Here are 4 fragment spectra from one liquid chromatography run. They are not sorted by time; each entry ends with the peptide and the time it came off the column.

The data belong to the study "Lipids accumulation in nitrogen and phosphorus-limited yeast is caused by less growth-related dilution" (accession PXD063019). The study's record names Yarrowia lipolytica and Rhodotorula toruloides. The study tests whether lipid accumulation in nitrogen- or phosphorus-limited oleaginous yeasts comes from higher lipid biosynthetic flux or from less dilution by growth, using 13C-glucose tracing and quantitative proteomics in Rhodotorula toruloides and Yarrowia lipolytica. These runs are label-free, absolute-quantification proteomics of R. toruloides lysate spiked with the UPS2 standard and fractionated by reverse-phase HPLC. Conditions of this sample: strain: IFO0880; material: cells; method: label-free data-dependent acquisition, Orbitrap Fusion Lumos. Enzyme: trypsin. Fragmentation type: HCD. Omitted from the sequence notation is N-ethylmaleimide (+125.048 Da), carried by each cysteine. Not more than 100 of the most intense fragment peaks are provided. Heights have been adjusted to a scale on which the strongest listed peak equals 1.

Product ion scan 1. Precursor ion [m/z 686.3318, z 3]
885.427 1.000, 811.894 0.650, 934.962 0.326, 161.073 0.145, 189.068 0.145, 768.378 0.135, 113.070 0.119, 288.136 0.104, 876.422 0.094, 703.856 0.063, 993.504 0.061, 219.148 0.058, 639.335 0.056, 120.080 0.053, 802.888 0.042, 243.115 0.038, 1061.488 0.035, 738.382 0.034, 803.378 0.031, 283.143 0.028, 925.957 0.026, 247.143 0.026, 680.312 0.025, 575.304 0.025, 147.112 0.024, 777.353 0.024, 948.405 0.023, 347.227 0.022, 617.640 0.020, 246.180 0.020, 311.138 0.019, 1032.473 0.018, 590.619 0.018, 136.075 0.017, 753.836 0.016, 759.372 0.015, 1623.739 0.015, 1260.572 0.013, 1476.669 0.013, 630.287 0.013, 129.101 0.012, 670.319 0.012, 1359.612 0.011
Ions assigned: imm F 120.080 | y1-H2O 129.101 | imm Y 136.075 | y1 147.112 | a2 161.073 | b2 189.068 | internal VF-CO 219.148 | y2 246.180 | internal VF 247.143 | b3 288.136 | y3 347.227 | y10 2+ 575.304 | y15 3+ 590.619 | y11 2+ 639.335 | y12 2+ 703.856 | y6 738.382 | y13-H2O 2+ 759.372 | y13 2+ 768.378 | y14-H2O 2+ 802.888 | y14-NH3 2+ 803.378 | y14 2+ 811.894 | y15-H2O 2+ 876.422 | y15 2+ 885.427 | y16-H2O 2+ 925.957 | y16 2+ 934.962 | y9 993.504
Best match: GMVFSEEQRPGTPMYTVK 99%
RT: 52.3 min

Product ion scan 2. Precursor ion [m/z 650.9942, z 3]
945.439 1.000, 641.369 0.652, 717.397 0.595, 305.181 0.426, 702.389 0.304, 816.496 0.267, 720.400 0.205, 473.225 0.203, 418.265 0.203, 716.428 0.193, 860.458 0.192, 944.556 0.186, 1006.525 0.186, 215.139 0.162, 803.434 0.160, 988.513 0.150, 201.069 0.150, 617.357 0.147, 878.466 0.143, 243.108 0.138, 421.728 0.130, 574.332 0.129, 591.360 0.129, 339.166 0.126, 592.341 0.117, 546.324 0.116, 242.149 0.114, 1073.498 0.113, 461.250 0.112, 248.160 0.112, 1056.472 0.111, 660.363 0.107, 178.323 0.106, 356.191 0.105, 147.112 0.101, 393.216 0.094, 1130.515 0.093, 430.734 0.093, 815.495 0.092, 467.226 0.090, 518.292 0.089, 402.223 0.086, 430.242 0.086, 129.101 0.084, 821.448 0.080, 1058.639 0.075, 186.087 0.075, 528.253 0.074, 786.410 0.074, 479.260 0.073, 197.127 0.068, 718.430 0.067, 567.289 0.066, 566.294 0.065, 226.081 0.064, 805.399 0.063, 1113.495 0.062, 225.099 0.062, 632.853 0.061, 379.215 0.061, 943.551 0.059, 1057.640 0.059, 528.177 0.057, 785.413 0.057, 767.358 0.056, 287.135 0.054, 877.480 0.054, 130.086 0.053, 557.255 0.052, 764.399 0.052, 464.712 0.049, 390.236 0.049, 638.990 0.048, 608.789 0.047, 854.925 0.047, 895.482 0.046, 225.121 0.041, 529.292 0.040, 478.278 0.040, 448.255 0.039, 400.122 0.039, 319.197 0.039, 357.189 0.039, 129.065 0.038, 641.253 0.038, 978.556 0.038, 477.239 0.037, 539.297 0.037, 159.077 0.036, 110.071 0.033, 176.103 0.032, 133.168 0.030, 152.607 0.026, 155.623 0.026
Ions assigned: imm H 110.071 | y1-H2O 129.101 | y1-NH3 130.086 | y1 147.112 | internal TG 159.077 | internal GQ 186.087 | a2 215.139 | b2-H2O 225.121 | internal LQ 242.149 | y2 248.160 | internal QTG 287.135 | y3 305.181 | b7-H2O 2+ 402.223 | y4 418.265 | b8-H2O 2+ 430.734 | b4-H2O 461.250 | y8-NH3 2+ 464.712 | y8 2+ 473.225 | internal VHLQ 478.278 | b4 479.260 | y9-H2O 2+ 528.253 | y5-NH3 529.292 | y5 546.324 | y10-NH3 2+ 557.255 | b5-H2O 574.332 | b5 592.341 | b10-H2O 2+ 608.789 | y6 660.363 | b6-H2O 702.389 | y7 717.397 | b6 720.400 | b13 2+ 767.358 | b7-H2O 803.434 | y14 2+ 805.399 | b7 821.448 | y15 2+ 854.925 | b8-H2O 860.458 | b8 878.466 | y8 945.439 | b9-H2O 988.513 | b9 1006.525 | y9-NH3 1056.472 | y9 1073.498 | y10-NH3 1113.495 | y10 1130.515
Best match: EIVHLQTGQCGNQIGTK 99%
Apparently also in the isolation window: QNLQVVVQAATK (2+, m/z 649.87): b2 243.108 | y3 319.197 | b3 356.191 | y4 390.236 | y5 518.292 | y6 617.357 | y7 716.428 | y8 815.495 | y9 943.551
RT: 48.4 min

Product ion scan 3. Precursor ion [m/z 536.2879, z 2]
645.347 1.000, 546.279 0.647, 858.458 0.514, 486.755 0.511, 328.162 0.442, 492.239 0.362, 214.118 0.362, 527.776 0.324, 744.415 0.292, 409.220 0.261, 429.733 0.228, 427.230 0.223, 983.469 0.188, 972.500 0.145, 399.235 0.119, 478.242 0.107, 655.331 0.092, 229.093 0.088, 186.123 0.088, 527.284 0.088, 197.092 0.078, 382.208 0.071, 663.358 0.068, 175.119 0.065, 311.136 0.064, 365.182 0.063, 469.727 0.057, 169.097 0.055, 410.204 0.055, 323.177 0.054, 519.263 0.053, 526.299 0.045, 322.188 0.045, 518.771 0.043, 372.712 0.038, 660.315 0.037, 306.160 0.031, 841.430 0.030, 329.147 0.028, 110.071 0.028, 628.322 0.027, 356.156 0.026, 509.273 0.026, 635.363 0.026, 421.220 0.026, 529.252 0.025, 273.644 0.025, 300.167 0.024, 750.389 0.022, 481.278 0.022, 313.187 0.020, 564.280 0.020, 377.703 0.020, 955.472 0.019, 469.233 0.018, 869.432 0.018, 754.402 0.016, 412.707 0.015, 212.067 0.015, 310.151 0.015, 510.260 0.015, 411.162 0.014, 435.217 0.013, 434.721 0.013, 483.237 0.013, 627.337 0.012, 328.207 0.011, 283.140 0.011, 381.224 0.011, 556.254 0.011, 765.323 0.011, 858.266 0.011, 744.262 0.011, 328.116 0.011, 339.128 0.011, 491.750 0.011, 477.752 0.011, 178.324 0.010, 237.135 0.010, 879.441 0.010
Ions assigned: imm H 110.071 | y1 175.119 | a2 186.123 | b2-NH3 197.092 | b2 214.118 | internal NN 229.093 | internal VH 237.135 | y4 2+ 273.644 | a3 300.167 | b3-H2O 310.151 | b3-NH3 311.136 | internal NVV 313.187 | y2 322.188 | y5 2+ 323.177 | b3 328.162 | y6 2+ 372.712 | a4 399.235 | y3 409.220 | b4-NH3 410.204 | y7-NH3 2+ 421.220 | b4 427.230 | y7 2+ 429.733 | y8-H2O 2+ 477.752 | y8-NH3 2+ 478.242 | y8 2+ 486.755 | b5-NH3 509.273 | b5 526.299 | p-H2O 2+ 527.284 | p-NH3 2+ 527.776 | y4-NH3 529.252 | y4 546.279 | y5-H2O 627.337 | y5-NH3 628.322 | a6 635.363 | y5 645.347 | b6 663.358 | y6 744.415 | b7 750.389 | y7-NH3 841.430 | y7 858.458 | b8-H2O 879.441 | y8-NH3 955.472 | y8 972.500
Best match: VNNVVHSFR 99%
RT: 26.8 min

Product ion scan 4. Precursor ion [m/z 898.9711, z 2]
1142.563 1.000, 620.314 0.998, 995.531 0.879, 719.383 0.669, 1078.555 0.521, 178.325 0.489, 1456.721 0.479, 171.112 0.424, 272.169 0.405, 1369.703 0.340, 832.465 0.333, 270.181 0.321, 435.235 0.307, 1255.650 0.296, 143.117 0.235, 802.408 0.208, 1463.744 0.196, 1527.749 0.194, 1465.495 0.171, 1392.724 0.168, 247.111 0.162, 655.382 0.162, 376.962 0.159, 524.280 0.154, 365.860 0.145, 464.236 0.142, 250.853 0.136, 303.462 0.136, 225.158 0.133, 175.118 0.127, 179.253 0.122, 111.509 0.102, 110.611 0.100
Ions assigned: a2 143.117 | b2 171.112 | y1 175.118 | b3 270.181 | y2 272.169 | y3 435.235 | b6-H2O 524.280 | y5 620.314 | b7 655.382 | y6 719.383 | b8 802.408 | y7 832.465 | y8 995.531 | b10 1078.555 | y9 1142.563 | y10 1255.650 | y11 1369.703 | y12-CH4SO 1392.724 | y12 1456.721 | y13 1527.749
Best match: AVVASNIM[Oxidation]YIVGQYPR 99%
RT: 68.6 min